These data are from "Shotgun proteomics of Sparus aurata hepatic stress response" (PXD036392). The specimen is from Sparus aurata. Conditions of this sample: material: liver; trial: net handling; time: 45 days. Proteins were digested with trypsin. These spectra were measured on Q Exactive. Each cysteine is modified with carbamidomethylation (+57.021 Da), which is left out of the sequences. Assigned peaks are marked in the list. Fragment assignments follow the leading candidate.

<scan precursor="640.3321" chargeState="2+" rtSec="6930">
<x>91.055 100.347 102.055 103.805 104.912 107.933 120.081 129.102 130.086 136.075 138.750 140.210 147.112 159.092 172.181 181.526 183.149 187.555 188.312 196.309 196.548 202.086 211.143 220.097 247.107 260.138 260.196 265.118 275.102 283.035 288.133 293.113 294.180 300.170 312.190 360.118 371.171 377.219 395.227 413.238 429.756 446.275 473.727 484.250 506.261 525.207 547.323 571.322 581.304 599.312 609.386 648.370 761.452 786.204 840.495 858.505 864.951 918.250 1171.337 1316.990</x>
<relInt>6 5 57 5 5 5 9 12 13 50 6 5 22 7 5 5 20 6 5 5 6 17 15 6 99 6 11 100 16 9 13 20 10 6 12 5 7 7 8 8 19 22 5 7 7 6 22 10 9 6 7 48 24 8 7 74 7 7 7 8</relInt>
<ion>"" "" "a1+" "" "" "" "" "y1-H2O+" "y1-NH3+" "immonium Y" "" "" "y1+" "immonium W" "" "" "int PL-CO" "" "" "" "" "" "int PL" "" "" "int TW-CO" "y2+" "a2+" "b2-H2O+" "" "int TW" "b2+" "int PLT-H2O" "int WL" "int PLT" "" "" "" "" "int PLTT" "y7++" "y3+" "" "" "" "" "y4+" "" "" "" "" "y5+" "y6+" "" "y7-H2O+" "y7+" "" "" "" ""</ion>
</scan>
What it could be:
#1 EYEPLTTWLK - confident, 99%
Modified residues: none
Theoretical neutral mass: 1278.6496 Da
Matched intensity: 65%
Backbone bonds with an ion: 8 of 9
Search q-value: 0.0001
Observed mass: 1278.650 Da
Residues the ladder does not order: E1-Y2